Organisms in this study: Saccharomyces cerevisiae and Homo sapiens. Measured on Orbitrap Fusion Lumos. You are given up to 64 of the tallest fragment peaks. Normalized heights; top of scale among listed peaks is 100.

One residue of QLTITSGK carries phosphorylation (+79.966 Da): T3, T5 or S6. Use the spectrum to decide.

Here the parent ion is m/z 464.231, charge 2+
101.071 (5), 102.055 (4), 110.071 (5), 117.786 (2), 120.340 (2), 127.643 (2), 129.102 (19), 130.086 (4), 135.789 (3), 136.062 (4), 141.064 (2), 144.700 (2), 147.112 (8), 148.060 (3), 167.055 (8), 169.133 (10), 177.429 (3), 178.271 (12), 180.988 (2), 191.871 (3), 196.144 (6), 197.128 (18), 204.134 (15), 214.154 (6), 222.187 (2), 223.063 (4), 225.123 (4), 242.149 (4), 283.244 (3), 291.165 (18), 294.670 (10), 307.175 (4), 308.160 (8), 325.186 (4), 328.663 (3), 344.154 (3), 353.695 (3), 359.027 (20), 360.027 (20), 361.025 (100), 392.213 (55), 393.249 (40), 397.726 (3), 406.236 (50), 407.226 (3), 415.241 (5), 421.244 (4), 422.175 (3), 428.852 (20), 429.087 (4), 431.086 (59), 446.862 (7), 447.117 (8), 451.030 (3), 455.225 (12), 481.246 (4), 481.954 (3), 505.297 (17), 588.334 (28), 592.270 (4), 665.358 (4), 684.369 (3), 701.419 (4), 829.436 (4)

A fit to y(4) at 392.213 and y(5) at 505.297 is obtained with T3 and not with T5. Agreement with y(3) at 291.165, y(4) at 392.213 and y(5) at 505.297 is found for T3 but not for S6. The modification is located at T3, i.e. QLT(+79.97)ITSGK.

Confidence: very high, 99%
Peak labels:
147.112 y(1)
204.134 y(2)
291.165 y(3)
392.213 y(4)
505.297 y(5)
242.149 b(2)
129.102 y(1)-H2O
130.086 y(1)-NH3
588.334 y(6)-H3PO4
294.670 y(6)-H3PO4(2+)
701.419 y(7)-H3PO4
225.123 b(2)-NH3
325.186 b(3)-H3PO4
101.071 a(1)
214.154 a(2)
415.241 parent-H3PO4(2+)
455.225 parent-H2O(2+)